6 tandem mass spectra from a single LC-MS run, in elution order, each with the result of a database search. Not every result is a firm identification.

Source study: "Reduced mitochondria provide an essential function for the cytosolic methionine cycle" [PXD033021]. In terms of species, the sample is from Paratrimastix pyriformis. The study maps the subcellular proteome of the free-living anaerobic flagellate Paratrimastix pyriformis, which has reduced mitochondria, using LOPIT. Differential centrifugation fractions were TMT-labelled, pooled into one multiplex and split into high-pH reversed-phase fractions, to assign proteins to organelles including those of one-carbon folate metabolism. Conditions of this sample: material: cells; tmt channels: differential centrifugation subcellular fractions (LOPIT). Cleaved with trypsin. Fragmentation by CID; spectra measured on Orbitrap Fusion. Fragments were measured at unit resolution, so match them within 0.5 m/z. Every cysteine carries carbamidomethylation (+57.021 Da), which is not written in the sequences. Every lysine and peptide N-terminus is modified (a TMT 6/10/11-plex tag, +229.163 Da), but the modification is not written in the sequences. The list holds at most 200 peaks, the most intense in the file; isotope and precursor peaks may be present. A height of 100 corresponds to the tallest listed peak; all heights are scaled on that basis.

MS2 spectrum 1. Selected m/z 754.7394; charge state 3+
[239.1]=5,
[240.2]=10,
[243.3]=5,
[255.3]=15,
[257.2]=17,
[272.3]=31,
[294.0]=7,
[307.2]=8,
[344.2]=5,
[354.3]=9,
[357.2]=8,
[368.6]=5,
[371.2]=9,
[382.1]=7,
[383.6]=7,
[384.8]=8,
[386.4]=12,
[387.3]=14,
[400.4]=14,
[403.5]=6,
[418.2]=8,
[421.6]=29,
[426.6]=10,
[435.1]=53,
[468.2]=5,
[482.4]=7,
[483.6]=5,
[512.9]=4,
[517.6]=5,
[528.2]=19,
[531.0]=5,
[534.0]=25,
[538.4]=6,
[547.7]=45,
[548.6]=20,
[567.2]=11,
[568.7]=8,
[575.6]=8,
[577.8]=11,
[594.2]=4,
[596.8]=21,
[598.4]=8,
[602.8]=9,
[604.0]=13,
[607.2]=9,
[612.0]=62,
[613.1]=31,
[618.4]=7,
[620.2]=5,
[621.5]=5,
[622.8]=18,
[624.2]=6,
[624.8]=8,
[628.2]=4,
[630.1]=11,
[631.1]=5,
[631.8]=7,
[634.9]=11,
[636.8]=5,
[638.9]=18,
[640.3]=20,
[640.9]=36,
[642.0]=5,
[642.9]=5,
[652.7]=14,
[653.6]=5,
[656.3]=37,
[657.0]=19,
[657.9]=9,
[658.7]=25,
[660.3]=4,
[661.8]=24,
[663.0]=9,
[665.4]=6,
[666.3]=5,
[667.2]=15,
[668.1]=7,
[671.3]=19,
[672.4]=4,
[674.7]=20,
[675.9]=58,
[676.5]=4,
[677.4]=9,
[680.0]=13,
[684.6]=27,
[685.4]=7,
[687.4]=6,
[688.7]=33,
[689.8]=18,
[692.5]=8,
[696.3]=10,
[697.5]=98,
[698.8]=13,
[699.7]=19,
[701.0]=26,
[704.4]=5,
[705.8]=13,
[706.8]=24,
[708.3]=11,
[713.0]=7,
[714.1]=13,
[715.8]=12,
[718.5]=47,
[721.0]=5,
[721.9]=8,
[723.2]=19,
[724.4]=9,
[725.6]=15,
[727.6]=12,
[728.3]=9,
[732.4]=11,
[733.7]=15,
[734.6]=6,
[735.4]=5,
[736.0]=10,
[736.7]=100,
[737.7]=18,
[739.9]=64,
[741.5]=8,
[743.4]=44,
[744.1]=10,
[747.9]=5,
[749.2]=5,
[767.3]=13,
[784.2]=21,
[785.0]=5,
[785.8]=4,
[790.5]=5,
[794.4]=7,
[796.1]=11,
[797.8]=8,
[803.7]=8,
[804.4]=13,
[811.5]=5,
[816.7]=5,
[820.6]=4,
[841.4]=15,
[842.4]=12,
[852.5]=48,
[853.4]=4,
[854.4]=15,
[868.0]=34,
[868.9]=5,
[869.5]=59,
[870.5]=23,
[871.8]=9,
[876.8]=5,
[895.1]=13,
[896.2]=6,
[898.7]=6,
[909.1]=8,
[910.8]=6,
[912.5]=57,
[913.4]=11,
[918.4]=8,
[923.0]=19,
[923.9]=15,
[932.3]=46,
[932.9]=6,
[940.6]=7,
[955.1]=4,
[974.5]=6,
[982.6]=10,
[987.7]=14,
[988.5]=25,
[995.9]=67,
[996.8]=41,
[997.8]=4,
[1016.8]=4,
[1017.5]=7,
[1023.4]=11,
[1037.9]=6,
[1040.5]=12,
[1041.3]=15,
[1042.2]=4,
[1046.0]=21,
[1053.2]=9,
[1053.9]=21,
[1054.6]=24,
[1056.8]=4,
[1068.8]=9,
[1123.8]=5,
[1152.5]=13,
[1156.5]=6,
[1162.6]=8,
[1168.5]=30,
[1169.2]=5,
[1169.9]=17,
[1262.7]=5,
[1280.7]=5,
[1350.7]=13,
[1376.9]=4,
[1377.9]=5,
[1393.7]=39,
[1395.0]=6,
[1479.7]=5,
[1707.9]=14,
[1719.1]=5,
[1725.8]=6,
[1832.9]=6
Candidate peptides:
  RVQQQPQQQQQQQQPR: 0.99
Molecular formula: C90[13C]4H157N34[15N]O30; Precursor mass error: +1.0 ppm; Neutral mass: 2261.196 Da; Residues the ladder does not order: V2-Q4, P6-Q7, P15-R16
Assignments:
| m/z | ion |
|---|---|
| 272.3 | y2 |
| 371.2 | b4^2 |
| 386.4 | b1 |
| 400.4 | y3 |
| 435.1 | b5^2 |
| 528.2 | y4 |
| 547.7 | b7^2 |
| 612.0 | b8^2 |
| 656.3 | y5 |
| 675.9 | b9^2 |
| 697.5 | y11^2 |
| 739.9 | b10^2 |
| 741.5 | b4 |
| 784.2 | y6 |
| 852.5 | b5-NH3 |
| 853.4 | b5-NH3+i |
| 868.0 | b12^2 |
| 869.5 | b5 |
| 870.5 | b5+i |
| 912.5 | y7 |
| 913.4 | y7+i |
| 932.3 | b13^2 |
| 995.9 | b14^2 |
| 1040.5 | y8 |
| 1168.5 | y9 |
| 1350.7 | b9 |
| 1393.7 | y11 |

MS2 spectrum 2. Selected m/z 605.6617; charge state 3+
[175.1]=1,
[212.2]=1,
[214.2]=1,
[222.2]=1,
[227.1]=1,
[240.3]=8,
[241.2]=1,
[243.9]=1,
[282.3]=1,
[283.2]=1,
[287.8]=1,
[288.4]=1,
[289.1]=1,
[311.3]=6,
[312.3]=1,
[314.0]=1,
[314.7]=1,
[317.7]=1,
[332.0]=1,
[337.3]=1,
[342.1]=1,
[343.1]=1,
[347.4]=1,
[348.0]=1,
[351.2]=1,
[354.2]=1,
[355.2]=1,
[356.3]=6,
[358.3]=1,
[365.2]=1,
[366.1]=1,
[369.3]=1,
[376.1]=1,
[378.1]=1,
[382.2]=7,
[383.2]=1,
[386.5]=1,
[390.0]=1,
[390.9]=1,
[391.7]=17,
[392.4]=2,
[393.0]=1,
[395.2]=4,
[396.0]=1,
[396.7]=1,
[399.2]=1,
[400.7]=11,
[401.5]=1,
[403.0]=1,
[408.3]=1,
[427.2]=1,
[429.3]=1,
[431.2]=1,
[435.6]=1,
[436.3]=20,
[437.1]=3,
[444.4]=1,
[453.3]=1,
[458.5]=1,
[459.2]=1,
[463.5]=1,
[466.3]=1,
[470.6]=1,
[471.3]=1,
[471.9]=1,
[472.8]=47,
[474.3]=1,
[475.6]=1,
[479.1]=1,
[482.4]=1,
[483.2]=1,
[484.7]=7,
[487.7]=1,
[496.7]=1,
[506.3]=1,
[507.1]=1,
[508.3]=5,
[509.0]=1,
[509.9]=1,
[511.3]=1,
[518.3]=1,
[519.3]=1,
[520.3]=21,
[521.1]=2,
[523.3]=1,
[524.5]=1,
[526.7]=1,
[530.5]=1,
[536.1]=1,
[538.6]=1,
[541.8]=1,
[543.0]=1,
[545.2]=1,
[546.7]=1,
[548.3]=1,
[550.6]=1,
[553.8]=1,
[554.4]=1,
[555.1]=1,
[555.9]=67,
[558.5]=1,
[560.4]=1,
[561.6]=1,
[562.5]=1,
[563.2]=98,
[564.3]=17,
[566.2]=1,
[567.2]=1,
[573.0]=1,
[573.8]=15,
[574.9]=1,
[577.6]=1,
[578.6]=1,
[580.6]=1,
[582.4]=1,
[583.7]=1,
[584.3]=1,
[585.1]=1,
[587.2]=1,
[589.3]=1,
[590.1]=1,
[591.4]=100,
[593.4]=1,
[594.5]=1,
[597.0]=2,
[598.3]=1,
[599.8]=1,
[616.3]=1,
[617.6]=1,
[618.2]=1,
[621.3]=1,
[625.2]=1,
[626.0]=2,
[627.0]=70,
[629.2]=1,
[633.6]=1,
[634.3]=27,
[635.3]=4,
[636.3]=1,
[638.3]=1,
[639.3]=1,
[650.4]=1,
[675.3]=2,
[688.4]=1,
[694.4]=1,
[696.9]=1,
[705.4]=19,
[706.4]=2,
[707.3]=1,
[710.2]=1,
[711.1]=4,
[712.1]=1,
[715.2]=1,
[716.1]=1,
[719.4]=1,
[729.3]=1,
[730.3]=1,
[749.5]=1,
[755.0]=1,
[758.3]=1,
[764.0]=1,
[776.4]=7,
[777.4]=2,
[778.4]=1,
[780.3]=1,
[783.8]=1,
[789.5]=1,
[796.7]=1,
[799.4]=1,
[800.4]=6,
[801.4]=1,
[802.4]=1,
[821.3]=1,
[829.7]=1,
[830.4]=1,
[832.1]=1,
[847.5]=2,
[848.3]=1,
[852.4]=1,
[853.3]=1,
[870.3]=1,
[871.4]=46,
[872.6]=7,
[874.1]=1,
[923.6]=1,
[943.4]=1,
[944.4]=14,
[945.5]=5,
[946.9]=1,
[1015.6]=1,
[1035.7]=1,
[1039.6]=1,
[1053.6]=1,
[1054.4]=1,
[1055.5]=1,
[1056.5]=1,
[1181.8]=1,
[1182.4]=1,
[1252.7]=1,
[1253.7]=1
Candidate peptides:
  QAQATAAPAAAAPAPAAH: 0.99
Molecular formula: C76[13C]4H128N23[15N]O24; Precursor mass error: -0.3 ppm; Neutral mass: 1813.963 Da; Residues the ladder does not order: Q1-A6, P13-A14, P15-H18
Assignments:
| m/z | ion |
|---|---|
| 395.2 | y4 |
| 400.7 | b6^2 |
| 436.3 | b7^2 |
| 472.8 | y11^2 |
| 484.7 | b8^2 |
| 508.3 | y12^2 |
| 520.3 | b9^2 |
| 555.9 | b10^2 |
| 563.2 | y6 |
| 564.3 | y6+i |
| 591.4 | b11^2 |
| 627.0 | b12^2 |
| 634.3 | y7 |
| 635.3 | y7+i |
| 705.4 | y8 |
| 706.4 | y8+i |
| 711.1 | b14^2 |
| 776.4 | y9 |
| 777.4 | y9+i |
| 800.4 | b6 |
| 801.4 | b6+i |
| 871.4 | b7 |
| 872.6 | b7+i |
| 944.4 | y11 |
| 945.5 | y11+i |

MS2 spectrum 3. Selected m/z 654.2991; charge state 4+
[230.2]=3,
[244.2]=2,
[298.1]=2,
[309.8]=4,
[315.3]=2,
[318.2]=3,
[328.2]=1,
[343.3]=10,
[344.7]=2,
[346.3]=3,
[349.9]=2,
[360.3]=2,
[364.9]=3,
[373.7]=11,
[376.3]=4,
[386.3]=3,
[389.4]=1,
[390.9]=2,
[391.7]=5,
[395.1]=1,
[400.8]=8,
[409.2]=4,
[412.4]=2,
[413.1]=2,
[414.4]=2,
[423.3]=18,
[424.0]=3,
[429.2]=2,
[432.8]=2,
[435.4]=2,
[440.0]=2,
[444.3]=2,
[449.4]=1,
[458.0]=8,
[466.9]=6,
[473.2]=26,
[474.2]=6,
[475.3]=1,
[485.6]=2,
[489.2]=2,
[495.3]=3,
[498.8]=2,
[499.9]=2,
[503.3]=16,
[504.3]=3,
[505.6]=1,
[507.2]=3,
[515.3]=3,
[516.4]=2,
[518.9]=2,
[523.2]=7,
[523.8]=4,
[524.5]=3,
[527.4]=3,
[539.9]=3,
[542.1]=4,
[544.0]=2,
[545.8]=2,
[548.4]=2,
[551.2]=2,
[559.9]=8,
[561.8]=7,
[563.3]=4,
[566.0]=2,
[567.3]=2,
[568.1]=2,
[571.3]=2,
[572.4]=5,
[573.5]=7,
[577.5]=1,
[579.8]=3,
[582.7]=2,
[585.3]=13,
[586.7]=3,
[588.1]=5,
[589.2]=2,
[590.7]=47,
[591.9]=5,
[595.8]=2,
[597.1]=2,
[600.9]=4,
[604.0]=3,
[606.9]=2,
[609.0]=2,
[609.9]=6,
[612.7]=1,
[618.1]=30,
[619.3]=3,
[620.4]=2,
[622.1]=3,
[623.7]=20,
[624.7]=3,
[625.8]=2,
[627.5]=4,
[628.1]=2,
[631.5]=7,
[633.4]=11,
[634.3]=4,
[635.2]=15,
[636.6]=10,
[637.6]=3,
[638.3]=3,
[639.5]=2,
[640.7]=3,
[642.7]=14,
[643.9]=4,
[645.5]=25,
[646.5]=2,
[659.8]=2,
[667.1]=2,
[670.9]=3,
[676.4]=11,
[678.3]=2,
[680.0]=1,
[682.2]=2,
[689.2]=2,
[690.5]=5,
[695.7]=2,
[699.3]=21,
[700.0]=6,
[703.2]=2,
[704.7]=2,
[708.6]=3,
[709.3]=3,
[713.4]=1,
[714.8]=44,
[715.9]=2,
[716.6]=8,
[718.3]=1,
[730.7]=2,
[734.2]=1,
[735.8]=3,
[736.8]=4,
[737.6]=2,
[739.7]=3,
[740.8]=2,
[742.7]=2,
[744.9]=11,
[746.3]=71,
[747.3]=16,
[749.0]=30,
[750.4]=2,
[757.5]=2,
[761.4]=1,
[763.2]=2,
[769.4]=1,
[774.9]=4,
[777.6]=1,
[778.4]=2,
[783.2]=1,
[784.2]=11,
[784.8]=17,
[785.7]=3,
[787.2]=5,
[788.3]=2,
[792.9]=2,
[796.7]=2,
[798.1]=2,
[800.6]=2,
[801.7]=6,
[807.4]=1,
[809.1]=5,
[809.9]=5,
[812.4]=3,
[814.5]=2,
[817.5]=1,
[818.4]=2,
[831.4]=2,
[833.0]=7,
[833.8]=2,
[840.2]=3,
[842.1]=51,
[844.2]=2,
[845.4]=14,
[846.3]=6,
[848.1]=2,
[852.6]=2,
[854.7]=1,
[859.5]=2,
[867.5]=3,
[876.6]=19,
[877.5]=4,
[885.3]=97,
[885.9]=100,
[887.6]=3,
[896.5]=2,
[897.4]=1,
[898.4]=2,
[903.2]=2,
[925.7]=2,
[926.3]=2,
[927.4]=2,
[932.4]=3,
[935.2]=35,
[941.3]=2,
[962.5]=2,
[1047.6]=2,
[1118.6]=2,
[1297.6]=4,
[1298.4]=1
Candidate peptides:
  LCDQVSDAVLDACLAQDPNSR and a calcium ion in place of two protons (+37.947 Da), position not fixed by the fragments: 0.90
Neutral mass: 2613.167 Da
Assignments:
| m/z | ion |
|---|---|
| 343.3 | b1 |
| 373.7 | b4^2 |
| 423.3 | b5^2 |
| 473.2 | y4 |
| 474.2 | y4+i |
| 503.3 | b2 |
| 504.3 | b2+i |
| 618.1 | b3 |
| 619.3 | b3+i |
| 642.7 | y11^2 |
| 699.3 | y12^2 |
| 746.3 | b4 |
| 747.3 | b4+i |
| 749.0 | y13^2 |
| 784.8 | y14^2 |
| 842.1 | y15^2 |
| 845.4 | b5 |
| 846.3 | b5+i |
| 876.6 | y16-H2O^2 |
| 885.3 | y16^2 |
| 932.4 | b6 |
| 935.2 | y17^2 |
| 1118.6 | b8 |

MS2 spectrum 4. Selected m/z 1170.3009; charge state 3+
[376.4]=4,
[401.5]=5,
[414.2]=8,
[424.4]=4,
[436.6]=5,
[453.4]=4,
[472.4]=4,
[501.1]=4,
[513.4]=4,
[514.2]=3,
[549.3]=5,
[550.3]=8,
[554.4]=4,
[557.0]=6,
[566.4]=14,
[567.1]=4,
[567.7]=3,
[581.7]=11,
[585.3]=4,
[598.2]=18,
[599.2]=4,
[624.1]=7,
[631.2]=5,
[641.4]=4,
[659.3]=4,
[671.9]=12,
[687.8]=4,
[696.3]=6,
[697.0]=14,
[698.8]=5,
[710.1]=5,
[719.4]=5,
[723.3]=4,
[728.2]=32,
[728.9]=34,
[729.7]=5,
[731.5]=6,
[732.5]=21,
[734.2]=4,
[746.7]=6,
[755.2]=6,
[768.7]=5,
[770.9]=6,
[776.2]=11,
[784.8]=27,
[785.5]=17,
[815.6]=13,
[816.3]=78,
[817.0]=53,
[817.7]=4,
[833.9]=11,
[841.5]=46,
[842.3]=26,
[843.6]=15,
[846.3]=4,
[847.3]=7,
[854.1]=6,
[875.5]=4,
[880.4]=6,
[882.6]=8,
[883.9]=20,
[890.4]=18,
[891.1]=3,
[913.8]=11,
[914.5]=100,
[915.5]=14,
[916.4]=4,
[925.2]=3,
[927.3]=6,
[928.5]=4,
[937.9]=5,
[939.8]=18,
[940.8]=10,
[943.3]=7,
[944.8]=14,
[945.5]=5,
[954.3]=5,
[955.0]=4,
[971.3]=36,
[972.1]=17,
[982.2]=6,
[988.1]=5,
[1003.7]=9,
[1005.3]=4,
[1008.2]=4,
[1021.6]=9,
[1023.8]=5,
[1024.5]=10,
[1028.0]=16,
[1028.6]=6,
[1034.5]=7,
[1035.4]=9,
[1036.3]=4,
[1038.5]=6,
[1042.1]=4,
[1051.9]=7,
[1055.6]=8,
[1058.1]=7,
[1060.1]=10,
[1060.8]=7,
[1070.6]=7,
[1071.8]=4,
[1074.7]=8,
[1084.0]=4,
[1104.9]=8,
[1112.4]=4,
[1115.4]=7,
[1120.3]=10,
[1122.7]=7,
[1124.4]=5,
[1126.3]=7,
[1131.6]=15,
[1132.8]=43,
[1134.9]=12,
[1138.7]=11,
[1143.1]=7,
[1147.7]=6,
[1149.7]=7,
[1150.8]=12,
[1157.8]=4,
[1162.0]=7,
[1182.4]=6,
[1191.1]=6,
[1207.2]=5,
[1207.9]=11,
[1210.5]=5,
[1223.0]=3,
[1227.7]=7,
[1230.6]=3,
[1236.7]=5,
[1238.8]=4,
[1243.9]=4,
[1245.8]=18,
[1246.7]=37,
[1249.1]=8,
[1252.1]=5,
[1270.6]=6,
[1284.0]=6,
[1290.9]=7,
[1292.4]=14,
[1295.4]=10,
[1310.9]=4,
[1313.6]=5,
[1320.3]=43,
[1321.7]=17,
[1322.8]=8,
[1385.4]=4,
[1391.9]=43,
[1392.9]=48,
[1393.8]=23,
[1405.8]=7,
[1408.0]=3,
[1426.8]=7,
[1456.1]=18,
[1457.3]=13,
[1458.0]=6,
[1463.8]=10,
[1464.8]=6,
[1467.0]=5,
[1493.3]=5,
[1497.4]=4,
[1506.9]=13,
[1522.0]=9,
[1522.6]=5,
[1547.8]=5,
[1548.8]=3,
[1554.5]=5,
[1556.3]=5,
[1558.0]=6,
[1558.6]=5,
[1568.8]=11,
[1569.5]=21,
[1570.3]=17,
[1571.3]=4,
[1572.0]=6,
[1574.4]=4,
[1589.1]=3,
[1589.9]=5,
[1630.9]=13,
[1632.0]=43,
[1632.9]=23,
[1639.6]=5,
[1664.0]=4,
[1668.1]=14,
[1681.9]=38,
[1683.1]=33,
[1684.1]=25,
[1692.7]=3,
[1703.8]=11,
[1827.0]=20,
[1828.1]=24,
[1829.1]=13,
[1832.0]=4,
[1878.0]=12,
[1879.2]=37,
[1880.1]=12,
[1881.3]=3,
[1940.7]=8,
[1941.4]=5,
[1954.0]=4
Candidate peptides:
  IAVQSSEGDEPLLLPVPAAPYPSTFTPVQ[+0.9840]VR: 0.35
  something unlisted: 0.65
Neutral mass: 3507.881 Da
Assignments:
| m/z | ion |
|---|---|
| 513.4 | b3 |
| 697.0 | y12^2 |
| 815.6 | b6 |
| 816.3 | y15^2 |
| 890.4 | b15^2 |
| 914.5 | y17^2 |
| 939.8 | b16^2 |
| 944.8 | b7 |
| 971.3 | y18^2 |
| 1028.0 | y19^2 |
| 1132.8 | y10 or y21^2 |
| 1245.8 | b10 |
| 1392.9 | y12 |
| 1393.8 | y12+i |
| 1456.1 | b26^2 or b12 |
| 1463.8 | y13 |
| 1464.8 | y13+i |
| 1632.0 | y15 |
| 1632.9 | y15+i |
| 1668.1 | b30^2 |
| 1681.9 | b14 |
| 1683.1 | b14+i |
| 1878.0 | b16 |

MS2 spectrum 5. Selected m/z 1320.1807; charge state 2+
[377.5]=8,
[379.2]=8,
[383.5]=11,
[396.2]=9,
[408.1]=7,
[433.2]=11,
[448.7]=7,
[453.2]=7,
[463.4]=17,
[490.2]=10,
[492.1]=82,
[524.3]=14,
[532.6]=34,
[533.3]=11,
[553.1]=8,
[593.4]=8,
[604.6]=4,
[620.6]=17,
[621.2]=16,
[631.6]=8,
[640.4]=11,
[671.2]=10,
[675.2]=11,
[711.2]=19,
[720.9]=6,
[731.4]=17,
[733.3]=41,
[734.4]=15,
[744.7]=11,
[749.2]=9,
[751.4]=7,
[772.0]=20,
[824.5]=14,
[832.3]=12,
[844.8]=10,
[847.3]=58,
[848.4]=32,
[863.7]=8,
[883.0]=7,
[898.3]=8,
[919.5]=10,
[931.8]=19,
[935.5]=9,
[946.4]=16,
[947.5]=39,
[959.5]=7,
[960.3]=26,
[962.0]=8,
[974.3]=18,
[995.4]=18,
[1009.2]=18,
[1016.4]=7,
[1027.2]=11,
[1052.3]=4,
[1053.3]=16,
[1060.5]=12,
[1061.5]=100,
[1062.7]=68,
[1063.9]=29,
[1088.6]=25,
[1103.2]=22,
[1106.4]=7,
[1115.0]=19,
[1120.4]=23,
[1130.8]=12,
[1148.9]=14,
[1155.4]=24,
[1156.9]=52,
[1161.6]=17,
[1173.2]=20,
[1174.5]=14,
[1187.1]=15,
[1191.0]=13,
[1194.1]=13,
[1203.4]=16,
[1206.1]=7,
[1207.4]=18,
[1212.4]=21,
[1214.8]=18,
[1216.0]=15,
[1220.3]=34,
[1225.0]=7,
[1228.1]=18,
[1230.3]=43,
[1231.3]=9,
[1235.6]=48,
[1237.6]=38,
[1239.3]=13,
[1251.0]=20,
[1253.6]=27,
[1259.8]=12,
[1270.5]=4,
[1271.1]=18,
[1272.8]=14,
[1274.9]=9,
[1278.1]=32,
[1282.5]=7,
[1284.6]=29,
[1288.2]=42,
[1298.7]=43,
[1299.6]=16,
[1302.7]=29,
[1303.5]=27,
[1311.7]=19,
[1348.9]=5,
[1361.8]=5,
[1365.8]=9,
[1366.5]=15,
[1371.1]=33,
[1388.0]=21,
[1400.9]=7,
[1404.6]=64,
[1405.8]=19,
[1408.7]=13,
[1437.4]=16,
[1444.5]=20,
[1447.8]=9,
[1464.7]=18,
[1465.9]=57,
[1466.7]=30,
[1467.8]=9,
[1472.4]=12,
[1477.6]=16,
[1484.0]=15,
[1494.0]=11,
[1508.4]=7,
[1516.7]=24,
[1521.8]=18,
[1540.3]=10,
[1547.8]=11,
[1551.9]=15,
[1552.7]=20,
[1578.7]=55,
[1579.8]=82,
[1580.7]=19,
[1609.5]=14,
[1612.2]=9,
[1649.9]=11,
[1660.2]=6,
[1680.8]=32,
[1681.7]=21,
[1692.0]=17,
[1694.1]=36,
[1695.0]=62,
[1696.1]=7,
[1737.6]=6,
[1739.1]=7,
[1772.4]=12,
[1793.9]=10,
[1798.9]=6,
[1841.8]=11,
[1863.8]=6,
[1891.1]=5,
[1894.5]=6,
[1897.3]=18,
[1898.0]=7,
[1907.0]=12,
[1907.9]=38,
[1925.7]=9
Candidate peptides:
  FDGALNVDITEFQ[+0.9840]TNLVPYPR: 0.60
  FDGALNVDITEFQTN[+0.9840]LVPYPR: 0.25
  something unlisted: 0.15
Neutral mass: 2638.347 Da
Assignments for the leading candidate:
| m/z | ion |
|---|---|
| 492.1 | b2 |
| 733.3 | b5 |
| 734.4 | b5+i |
| 847.3 | b6 |
| 848.4 | b6+i |
| 946.4 | b7 |
| 959.5 | y8 |
| 1061.5 | b8 |
| 1088.6 | y9 |
| 1174.5 | b9 |
| 1235.6 | y10 |
| 1404.6 | b11 |
| 1405.8 | b11+i |
| 1465.9 | y12 |
| 1551.9 | b12 |
| 1578.7 | y13 |
| 1680.8 | b13 |
| 1681.7 | b13+i |
| 1694.1 | y14 |
| 1907.0 | y16 |

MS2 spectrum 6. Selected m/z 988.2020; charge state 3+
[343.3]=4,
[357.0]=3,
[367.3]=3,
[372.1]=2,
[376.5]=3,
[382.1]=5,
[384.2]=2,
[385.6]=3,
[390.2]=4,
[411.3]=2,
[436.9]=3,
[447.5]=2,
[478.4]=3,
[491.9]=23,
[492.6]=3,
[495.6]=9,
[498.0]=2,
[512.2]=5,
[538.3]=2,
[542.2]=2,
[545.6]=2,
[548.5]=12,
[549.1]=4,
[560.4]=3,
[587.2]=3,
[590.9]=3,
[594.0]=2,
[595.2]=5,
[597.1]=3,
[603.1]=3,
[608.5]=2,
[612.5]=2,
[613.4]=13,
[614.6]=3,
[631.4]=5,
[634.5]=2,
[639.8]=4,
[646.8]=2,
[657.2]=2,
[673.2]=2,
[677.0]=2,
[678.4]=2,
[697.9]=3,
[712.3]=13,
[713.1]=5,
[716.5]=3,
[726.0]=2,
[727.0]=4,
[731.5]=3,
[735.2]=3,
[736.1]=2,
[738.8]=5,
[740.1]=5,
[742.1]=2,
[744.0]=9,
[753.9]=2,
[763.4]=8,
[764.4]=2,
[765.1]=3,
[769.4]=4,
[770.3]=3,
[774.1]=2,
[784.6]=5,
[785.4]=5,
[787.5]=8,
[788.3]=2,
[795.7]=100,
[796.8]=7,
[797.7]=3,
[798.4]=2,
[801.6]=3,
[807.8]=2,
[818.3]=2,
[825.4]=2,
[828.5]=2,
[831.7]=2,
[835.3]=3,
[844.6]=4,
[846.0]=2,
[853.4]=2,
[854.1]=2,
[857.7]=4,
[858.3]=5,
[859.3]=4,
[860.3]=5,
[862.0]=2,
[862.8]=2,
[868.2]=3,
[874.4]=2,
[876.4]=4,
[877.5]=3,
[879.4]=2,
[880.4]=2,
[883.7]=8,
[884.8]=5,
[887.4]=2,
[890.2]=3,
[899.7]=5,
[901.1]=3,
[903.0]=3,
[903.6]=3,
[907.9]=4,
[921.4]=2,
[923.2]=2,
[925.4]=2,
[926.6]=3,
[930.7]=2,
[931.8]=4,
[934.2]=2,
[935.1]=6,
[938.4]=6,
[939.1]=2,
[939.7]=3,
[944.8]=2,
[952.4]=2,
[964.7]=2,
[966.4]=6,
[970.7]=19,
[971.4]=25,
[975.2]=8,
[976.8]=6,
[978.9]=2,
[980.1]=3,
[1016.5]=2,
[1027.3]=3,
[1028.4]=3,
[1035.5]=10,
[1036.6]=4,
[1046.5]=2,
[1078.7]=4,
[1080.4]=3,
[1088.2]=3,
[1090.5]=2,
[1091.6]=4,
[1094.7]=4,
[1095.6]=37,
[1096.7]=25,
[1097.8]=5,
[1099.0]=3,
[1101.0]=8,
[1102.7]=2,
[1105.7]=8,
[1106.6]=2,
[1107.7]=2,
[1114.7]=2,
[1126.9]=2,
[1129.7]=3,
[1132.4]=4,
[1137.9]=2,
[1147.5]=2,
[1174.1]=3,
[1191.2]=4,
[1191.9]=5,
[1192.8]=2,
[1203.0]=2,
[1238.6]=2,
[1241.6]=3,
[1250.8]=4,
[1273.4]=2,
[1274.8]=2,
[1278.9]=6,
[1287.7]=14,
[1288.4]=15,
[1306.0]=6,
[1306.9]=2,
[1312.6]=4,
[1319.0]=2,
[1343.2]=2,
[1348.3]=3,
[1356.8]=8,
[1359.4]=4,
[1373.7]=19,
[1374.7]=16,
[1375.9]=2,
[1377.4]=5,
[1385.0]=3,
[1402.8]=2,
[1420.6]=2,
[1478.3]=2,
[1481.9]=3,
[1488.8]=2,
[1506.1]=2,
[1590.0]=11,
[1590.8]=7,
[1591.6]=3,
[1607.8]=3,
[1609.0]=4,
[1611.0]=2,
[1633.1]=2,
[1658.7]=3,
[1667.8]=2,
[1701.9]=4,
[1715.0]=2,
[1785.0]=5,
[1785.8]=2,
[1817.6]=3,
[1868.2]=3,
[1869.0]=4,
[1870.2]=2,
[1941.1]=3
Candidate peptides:
  AQLAVGNVLPIGNLPEGTIICNVEQN: 0.90
Molecular formula: C126[13C]4H217N34[15N]O41S; Precursor mass error: +1.5 ppm; Neutral mass: 2961.584 Da; Residues the ladder does not order: A1-A4, G6-N7, P10-L14, P15-E16, G17-I19, C21-V23, E24-N26
Assignments:
| m/z | ion |
|---|---|
| 390.2 | y3 |
| 491.9 | b8^2 |
| 548.5 | b9^2 |
| 613.4 | b4 |
| 614.6 | b4+i |
| 712.3 | b5 |
| 763.4 | y6 |
| 764.4 | y6+i |
| 795.7 | b14^2 |
| 876.4 | y7 |
| 883.7 | b7 |
| 884.8 | b7+i |
| 971.4 | y8-H2O |
| 1035.5 | b19-H2O^2 |
| 1095.6 | b9 |
| 1096.7 | b9+i |
| 1101.0 | b20^2 |
| 1147.5 | y10 |
| 1287.7 | b23^2 or b11-H2O |
| 1356.8 | y12-NH3 |
| 1373.7 | y12 |
| 1374.7 | y12+i |
| 1590.0 | b14 |